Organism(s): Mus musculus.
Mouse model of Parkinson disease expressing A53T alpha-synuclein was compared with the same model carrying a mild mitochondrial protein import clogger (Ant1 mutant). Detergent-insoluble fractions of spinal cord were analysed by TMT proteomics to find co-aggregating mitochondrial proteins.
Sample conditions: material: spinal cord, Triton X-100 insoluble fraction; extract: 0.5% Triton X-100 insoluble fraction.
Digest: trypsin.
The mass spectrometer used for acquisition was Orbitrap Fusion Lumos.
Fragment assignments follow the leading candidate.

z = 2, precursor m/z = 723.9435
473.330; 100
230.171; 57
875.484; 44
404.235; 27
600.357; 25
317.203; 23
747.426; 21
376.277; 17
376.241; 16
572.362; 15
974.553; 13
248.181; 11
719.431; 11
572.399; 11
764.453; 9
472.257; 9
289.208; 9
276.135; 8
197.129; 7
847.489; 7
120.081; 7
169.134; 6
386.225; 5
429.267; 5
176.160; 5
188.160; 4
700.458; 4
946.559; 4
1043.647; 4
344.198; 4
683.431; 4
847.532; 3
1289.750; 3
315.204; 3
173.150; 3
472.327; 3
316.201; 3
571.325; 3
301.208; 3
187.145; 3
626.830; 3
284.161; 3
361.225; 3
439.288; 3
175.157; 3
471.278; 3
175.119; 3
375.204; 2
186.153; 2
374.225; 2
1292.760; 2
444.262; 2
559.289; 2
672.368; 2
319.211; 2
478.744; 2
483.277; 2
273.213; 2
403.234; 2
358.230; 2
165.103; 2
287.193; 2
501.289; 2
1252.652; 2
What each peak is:
376.277: y(1)
473.330: y(2)
572.399: y(3)
700.458: y(4)
847.532: y(5)
1043.647: y(7)
317.203: b(1)
404.235: b(2)
501.289: b(3)
600.357: b(4)
747.426: b(5)
875.484: b(6)
974.553: b(7)
683.431: y(4)-NH3
386.225: b(2)-H2O
483.277: b(3)-H2O
289.208: a(1)
376.241: a(2)
572.362: a(4)
719.431: a(5)
847.489: a(6)
946.559: a(7)
169.134: int. PV-CO
197.129: int. PV
276.135: int. FQ
284.161: int. SPV
344.198: int. PVF
375.204: int. VFQ
472.257: int. PVFQ
571.325: int. PVFQV
120.081: Imm-F
230.171: intact tag
Candidate sequences:
1) (tmt)-SSPVFQVPK(tmt) (near certain)
PTMs: a TMT 6/10/11-plex tag on the N-terminus and a TMT 6/10/11-plex tag on K9 | Chemical formula: C62[13C]8H113N13[15N]2O17 | Theoretical neutral mass: 1445.8648 Da | Mass error: +5.3 ppm | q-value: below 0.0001 | Taxon: Mus musculus | Precursor neutral mass: 1445.872 Da | Residues the ladder does not order: none